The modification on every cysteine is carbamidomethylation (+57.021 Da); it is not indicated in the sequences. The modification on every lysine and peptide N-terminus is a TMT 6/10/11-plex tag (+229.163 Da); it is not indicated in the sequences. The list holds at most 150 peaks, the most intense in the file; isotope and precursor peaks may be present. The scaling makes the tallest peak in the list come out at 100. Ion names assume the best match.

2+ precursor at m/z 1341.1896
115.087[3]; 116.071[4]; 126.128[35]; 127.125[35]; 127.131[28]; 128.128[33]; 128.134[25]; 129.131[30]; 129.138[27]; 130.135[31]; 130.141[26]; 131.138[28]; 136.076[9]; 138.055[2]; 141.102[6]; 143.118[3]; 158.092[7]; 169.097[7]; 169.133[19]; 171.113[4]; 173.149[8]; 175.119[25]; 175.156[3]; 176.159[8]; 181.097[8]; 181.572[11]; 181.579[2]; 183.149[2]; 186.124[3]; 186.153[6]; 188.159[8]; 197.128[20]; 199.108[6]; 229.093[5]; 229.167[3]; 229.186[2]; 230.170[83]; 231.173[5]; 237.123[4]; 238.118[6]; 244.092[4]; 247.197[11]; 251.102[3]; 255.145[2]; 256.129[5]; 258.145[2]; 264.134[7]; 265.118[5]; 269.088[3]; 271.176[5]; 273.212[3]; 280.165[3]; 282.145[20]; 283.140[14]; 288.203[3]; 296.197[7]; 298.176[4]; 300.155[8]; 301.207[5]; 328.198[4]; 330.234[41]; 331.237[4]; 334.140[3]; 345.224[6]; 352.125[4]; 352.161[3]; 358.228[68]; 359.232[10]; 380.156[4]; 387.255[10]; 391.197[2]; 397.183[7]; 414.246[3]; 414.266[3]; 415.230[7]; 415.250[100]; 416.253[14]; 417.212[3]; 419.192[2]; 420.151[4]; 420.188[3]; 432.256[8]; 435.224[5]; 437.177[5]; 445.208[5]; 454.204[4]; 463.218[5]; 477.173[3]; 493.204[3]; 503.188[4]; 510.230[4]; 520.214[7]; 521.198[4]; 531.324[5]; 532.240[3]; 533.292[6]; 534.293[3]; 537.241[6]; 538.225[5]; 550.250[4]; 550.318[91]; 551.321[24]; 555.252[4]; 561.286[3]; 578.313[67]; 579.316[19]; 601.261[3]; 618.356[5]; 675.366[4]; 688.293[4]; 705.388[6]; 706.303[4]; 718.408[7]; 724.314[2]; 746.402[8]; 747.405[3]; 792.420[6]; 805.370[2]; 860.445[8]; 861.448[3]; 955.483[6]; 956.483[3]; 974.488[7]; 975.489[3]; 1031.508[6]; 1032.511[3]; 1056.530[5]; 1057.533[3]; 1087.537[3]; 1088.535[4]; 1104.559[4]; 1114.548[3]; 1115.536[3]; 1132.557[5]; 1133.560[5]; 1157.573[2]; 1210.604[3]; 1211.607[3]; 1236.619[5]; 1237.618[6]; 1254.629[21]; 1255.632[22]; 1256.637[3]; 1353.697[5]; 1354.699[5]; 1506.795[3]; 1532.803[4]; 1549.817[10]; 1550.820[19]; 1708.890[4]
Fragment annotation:
175.12: y1
288.20: y2
345.22: y3
432.26: y4
531.32: y5
618.36: y6
705.39: y7
792.42: y8
955.48: y9
1056.53: y10
1157.57: y11
1254.63: y12
1353.70: y13
1549.82: y15
358.23: b1
415.25: b2
578.31: b3
675.37: b4
746.40: b5
860.45: b6
974.49: b7
1031.51: b8
1132.56: b9
158.09: y1-17
271.18: y2-17
328.20: y3-17
414.25: y4-18
415.23: y4-17
1236.62: y12-18
1532.80: y15-17
561.29: b3-17
1114.55: b9-18
1115.54: b9-17
1506.80: b13-18
1708.89: b15-18
330.23: a1
387.26: a2
550.32: a3
718.41: a5
1104.56: a9
141.10: internal-PA-28
143.12: internal-GI-28
169.10: internal-PA
169.13: internal-PV-28
171.11: internal-GI
181.10: internal-TP-18
197.13: internal-PV
199.11: internal-TP
229.09: internal-NN
237.12: internal-TY-28
238.12: internal-GTP-18
251.10: internal-YS
256.13: internal-GTP
258.15: internal-SGI
265.12: internal-TY
280.17: internal-TPV-18
282.15: internal-PTT-18
283.14: internal-PAN
296.20: internal-PVV
298.18: internal-TPV
300.16: internal-PTT
397.18: internal-PANN
454.20: internal-PANNG
463.22: internal-PTTY
550.25: internal-PTTYS
555.25: internal-PANNGT
136.08: imm Y
230.17: cleaved tag
126.13: reporter ion
127.13: reporter ion
127.13: reporter ion
128.13: reporter ion
128.13: reporter ion
129.13: reporter ion
129.14: reporter ion
130.14: reporter ion
130.14: reporter ion
131.14: reporter ion
231.17: cleaved tag+i
331.24: a1+i
359.23: b1+i
416.25: b2+i
551.32: a3+i
579.32: b3+i
747.41: b5+i
861.45: b6+i
956.48: y9+i
975.49: b7+i
1032.51: b8+i
1057.53: y10+i
1133.56: b9+i
1237.62: y12-18+i
1255.63: y12+i
1256.64: y12+2i
1354.70: y13+i
1550.82: y15+i
Possible peptides:
  QGYPANNGTPVVPTTYSSSVSGIR: almost certain, 99%
Modified residues: only the fixed ones
Elemental formula: C114[13C]4H186N31[15N]O39
Monoisotopic mass: 2680.3659 Da
Precursor mass error: -0.5 ppm
Bond coverage: 22 of 23
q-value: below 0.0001
Precursor neutral mass: 2680.365 Da
Residues whose order the peaks leave open: P10-V11

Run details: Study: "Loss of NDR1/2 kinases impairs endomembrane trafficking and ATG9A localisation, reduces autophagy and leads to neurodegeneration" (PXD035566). Sample origin: Mus musculus. Sample details: strain: C57BL/6J background; material: hippocampus; time: postnatal day 20; extract: total proteome (phospho-enrichment flow-through), high-pH reversed-phase fraction; tmt mix: 5 control and 5 Ndr1/2 double knockout hippocampi; fraction: high-pH fraction 4. Digested with trypsin. Instrument: Orbitrap Eclipse, HCD.